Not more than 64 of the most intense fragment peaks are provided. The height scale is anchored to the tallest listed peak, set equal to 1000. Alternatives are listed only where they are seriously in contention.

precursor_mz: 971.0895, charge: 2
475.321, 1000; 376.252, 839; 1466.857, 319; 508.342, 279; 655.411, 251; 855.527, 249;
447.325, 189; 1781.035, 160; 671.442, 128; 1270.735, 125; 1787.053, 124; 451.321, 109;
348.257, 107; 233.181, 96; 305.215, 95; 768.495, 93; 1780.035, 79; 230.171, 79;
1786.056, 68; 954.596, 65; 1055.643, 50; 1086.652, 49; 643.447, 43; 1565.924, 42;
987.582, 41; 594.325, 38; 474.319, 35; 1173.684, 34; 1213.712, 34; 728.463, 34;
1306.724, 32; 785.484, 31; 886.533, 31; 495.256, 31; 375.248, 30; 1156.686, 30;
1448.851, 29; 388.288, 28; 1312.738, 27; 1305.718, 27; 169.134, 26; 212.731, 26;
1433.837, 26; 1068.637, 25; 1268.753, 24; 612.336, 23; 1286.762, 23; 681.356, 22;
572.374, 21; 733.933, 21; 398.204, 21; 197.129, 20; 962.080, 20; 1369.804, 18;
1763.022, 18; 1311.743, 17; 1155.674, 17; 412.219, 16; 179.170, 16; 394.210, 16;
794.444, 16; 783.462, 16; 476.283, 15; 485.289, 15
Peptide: [TMTpro]-AVPVGGTTVSLFGK[TMTpro] - confident, 99%
Modifications: a TMTpro tag on the N-terminus and a TMTpro tag on K14
Elemental formula: C77[13C]14H151N17[15N]4O24
Theoretical neutral mass: 1940.1592 Da
Precursor error: +2.7 ppm
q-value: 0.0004
Observed mass: 1940.164 Da
Annotation:
475.321: b2
376.252: b1
1466.857: y12
508.342: y2
655.411: y3
855.527: y5
447.325: a2
671.442: b4
1270.735: y10
451.321: y1
348.257: a1
305.215: whole tag
768.495: y4
954.596: y6
1055.643: y7
1086.652: b9
643.447: a4
1565.924: y13
987.582: b8
1173.684: b10
1213.712: y9
728.463: b5
785.484: b6
886.533: b7
1156.686: y8
1448.851: y12-18
169.134: internal-VP-28
1433.837: b12
1068.637: b9-18
1268.753: b11-18
1286.762: b11
572.374: b3
733.933: y12(2+)
197.129: internal-VP
962.080: parent-18(2+)
1369.804: y11
1155.674: b10-18
412.219: internal-PVGGT
783.462: y13(2+)

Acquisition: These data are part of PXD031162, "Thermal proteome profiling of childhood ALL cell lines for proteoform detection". Sample organism: Homo sapiens. Recorded for this sample: material: cells; health: childhood B cell precursor acute lymphoblastic leukemia; extract: soluble protein after heat treatment; fraction: 56. Digestion of the proteins employed trypsin. The spectra come from Q Exactive HF, and fragmentation was by HCD.